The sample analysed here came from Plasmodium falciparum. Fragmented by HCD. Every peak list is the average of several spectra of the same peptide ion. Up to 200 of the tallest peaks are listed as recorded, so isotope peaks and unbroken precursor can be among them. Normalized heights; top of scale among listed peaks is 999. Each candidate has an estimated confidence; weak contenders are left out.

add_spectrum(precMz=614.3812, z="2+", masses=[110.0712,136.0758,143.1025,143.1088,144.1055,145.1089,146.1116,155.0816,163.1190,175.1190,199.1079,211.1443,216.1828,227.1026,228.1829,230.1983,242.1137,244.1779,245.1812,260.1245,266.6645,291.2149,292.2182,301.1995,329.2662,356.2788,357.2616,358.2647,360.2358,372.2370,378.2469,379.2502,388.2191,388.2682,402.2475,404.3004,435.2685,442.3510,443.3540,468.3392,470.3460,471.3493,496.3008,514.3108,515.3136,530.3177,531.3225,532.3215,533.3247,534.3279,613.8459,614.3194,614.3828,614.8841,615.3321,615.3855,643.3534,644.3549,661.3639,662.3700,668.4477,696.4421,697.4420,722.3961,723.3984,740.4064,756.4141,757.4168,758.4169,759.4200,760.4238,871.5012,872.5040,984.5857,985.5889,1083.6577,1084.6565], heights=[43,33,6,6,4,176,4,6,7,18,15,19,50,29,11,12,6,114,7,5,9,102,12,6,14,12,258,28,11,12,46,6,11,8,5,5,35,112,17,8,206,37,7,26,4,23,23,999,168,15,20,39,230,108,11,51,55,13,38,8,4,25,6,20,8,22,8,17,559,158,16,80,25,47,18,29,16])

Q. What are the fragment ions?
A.
  145.1089 tag ion
  146.1116 tag ion 13C
  155.0816 int. PG
  199.1079 int. PE-28
  211.1443 int. LP
  216.1828 a1
  227.1026 int. PE
  242.1137 int. PGS
  244.1779 b1
  245.1812 b1 13C
  266.6645 y4^2
  291.2149 y1
  292.2182 y1 13C
  329.2662 a2
  357.2616 b2
  358.2647 b2 13C
  360.2358 y2-18
  378.2469 y2
  379.2502 y2 13C
  435.2685 y3
  442.3510 a3
  443.3540 a3 13C
  470.3460 b3
  471.3493 b3 13C
  514.3108 y4-18
  515.3136 y4-18 13C
  532.3215 y4
  533.3247 y4 13C
  534.3279 y4 13C2
  614.3828 p^2
  614.8841 p^2 13C
  615.3855 p^2 13C2
  643.3534 y5-18
  644.3549 y5-18 13C
  661.3639 y5
  662.3700 y5 13C
  668.4477 a5
  696.4421 b5
  697.4420 b5 13C
  740.4064 y6-18
  758.4169 y6
  759.4200 y6 13C
  760.4238 y6 13C2
  871.5012 y7
  872.5040 y7 13C
  984.5857 y8
  985.5889 y8 13C

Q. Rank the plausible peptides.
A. {"(itraq4)-VLLPEPGSK(itraq4)": 0.99}

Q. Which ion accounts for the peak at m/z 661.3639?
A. The peak at m/z 661.3639 is the ion y5, which here means the last 5 residues (EPGSK), charge 1+.

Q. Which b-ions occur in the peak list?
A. b1, b2, b3 and b5.

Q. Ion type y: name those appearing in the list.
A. y1, y2, y3, y4, y5, y6, y7 and y8.